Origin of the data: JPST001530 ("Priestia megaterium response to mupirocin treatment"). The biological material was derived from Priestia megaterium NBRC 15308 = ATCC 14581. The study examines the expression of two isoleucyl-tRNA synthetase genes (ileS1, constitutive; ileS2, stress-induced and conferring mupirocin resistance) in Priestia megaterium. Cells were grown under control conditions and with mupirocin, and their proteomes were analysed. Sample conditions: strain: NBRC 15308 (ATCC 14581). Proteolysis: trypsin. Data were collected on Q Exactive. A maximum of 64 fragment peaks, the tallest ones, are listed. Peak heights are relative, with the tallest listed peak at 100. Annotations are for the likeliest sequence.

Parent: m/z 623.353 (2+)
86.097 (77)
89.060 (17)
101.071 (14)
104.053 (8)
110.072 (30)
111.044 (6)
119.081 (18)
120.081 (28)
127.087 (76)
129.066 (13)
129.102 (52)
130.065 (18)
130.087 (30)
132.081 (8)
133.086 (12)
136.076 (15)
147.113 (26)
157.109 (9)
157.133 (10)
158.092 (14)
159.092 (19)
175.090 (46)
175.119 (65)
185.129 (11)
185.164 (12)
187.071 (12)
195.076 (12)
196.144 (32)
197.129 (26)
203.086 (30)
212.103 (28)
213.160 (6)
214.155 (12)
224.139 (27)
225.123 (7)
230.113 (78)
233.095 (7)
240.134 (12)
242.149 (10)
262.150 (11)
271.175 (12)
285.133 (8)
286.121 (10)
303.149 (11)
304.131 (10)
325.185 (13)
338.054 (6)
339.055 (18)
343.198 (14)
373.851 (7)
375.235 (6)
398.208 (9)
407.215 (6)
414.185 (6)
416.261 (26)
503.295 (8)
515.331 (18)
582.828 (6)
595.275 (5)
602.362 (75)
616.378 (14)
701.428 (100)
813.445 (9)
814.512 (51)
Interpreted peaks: 701.428 (y7), 86.097 (imm(L/I)), 602.362 (y6), 175.119 (y1), 814.512 (y8), 175.090 (a2), 203.086 (b2), 416.261 (y4), 515.331 (y5), 101.071 (imm(Q)), 158.092 (y1-NH3), 343.198 (int(TQI)), 325.185 (int(TQI-H2O)), 271.175 (y2-NH3), 242.149 (int(GAI)), 304.131 (b3), 286.121 (b3-H2O), 157.109 (y1-H2O), 104.053 (imm(M)), 414.185 (b4-H2O)
Best match: AMTQIVSVGAIR - 99%
Molecular formula: C53H96N16O16S | Monoisotopic mass: 1244.6911 Da | Explained intensity: 44% | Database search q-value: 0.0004 | From protein: Neutral zinc metallopeptidase family protein (BG04_3675, A0A0B6AHD3) | Taxon: Priestia megaterium | Neutral mass: 1244.691 Da